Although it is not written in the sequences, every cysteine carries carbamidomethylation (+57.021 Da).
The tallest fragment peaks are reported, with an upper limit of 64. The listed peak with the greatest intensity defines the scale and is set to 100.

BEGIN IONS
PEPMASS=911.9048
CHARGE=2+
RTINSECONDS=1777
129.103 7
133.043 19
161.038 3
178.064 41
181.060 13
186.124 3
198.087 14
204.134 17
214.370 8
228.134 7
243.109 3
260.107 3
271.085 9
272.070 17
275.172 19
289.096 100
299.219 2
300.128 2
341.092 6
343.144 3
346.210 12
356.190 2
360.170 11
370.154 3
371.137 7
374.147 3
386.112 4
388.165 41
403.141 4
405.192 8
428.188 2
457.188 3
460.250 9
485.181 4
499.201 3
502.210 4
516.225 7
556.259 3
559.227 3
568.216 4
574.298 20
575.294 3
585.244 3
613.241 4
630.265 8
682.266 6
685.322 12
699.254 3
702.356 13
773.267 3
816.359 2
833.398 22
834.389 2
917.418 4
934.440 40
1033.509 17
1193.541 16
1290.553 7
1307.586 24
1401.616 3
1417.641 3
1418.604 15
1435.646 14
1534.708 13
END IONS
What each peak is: [(204.134, "y2"), (275.172, "y3"), (346.210, "y4"), (460.250, "y5"), (574.298, "y6"), (702.356, "y7"), (833.398, "y8"), (934.440, "y9"), (1033.509, "y10"), (1193.541, "y11"), (1307.586, "y12"), (1435.646, "y13"), (1534.708, "y14"), (289.096, "b2"), (388.165, "b3"), (516.225, "b4"), (630.265, "b5"), (129.103, "y1-H2O"), (186.124, "y2-H2O"), (685.322, "y7-NH3"), (816.359, "y8-NH3"), (917.418, "y9-NH3"), (1290.553, "y12-NH3"), (1417.641, "y13-H2O"), (1418.604, "y13-NH3"), (271.085, "b2-H2O"), (272.070, "b2-NH3"), (370.154, "b3-H2O"), (371.137, "b3-NH3"), (499.201, "b4-NH3"), (613.241, "b5-NH3"), (773.267, "b6-NH3"), (133.043, "a1"), (360.170, "a3"), (228.134, "internal QV"), (243.109, "internal QN"), (260.107, "internal CV"), (356.190, "internal QVQ"), (374.147, "internal NCV"), (403.141, "internal QNC"), (428.188, "internal QNNA"), (502.210, "internal VQNC")]
Likeliest peptide: CQVQNCVTMQNNAAGK (99%)
Modified residues: only the fixed ones
Elemental formula: C70H119N25O26S3
Matched intensity: 80%
Residues whose order the peaks leave open: C1-Q2, G15-K16

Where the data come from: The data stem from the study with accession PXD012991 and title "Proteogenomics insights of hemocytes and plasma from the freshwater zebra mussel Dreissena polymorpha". The sample was sourced from Dreissena polymorpha. The enzyme used for digestion was trypsin. For these measurements the instrument was Q Exactive.